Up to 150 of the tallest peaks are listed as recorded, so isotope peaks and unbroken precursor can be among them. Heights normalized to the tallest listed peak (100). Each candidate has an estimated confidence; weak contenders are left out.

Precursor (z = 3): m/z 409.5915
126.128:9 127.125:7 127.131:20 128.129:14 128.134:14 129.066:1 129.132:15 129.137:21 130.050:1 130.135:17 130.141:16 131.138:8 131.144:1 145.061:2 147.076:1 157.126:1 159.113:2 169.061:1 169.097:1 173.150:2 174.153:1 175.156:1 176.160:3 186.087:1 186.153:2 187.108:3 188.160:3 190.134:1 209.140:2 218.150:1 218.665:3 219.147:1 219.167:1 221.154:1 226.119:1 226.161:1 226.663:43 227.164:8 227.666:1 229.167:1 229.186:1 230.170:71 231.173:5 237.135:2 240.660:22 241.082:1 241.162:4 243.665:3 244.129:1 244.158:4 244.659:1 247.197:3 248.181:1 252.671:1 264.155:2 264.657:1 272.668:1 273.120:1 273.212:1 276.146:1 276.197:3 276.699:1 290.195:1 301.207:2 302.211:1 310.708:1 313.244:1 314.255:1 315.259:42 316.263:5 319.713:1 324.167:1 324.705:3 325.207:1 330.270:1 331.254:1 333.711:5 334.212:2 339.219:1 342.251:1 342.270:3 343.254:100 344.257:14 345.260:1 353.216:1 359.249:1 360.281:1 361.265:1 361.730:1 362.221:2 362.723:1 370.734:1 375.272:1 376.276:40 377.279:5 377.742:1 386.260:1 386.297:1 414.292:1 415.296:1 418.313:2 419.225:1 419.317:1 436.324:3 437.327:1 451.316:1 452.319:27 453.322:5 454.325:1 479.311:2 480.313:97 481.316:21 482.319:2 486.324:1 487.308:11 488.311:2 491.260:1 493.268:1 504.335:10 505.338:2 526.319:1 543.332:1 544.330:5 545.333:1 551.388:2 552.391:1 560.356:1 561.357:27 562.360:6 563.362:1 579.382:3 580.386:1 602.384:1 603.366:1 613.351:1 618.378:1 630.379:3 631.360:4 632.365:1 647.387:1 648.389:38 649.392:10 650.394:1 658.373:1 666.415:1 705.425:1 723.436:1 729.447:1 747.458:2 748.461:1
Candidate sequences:
#1 (+229.16)-IHVSGQK(+229.16)	99%
Share of listed intensity explained: 86% | Protein: Inositol-1-monophosphatase (Dmel\CG9391, Q7KTW5) | Taxon: Drosophila melanogaster | Order taken from the database: none
Peak identities:
376.276	y1
504.335	y2
252.671	y2^2+
561.357	y3
648.389	y4
747.458	y5
343.254	b1
480.313	b2
240.660	b2^2+
579.382	b3
290.195	b3^2+
666.415	b4
333.711	b4^2+
723.436	b5
362.221	b5^2+
359.249	y1-17
486.324	y2-18
487.308	y2-17
244.158	y2-17^2+
544.330	y3-17
272.668	y3-17^2+
630.379	y4-18
631.360	y4-17
729.447	y5-18
324.705	b4-18^2+
705.425	b5-18
353.216	b5-18^2+
315.259	a1
452.319	a2
551.388	a3
145.061	internal-SG
159.113	internal-VS-28
169.097	internal-VS-18
186.087	internal-GQ
187.108	internal-VS
209.140	internal-HV-28
226.119	internal-VSG-18
237.135	internal-HV
244.129	internal-VSG
273.120	internal-SGQ
324.167	internal-HVS
230.170	intact tag
126.128	reporter ion
127.125	reporter ion
127.131	reporter ion
128.129	reporter ion
128.134	reporter ion
129.132	reporter ion
129.137	reporter ion
130.135	reporter ion
130.141	reporter ion
131.138	reporter ion
131.144	reporter ion
231.173	intact tag iso1
241.162	b2^2+ iso1
244.659	y2-17^2+ iso1
316.263	a1 iso1
325.207	b4-18^2+ iso1
334.212	b4^2+ iso1
344.257	b1 iso1
345.260	b1 iso2
362.723	b5^2+ iso1
377.279	y1 iso1
453.322	a2 iso1
454.325	a2 iso2
481.316	b2 iso1
482.319	b2 iso2
488.311	y2-17 iso1
505.338	y2 iso1
545.333	y3-17 iso1
552.391	a3 iso1
562.360	y3 iso1
563.362	y3 iso2
580.386	b3 iso1
632.365	y4-17 iso1
649.392	y4 iso1
650.394	y4 iso2
748.461	y5 iso1

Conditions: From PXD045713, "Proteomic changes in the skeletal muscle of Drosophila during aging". The sample originates from Drosophila melanogaster. The sample: run type: fraction series; strain: w1118; material: thorax (skeletal muscle), male; mixed conditions: age 1 week and 8 weeks; fraction: 2. Enzymatic digestion was performed using trypsin. Fragment spectra were generated by HCD and measured on Orbitrap Fusion.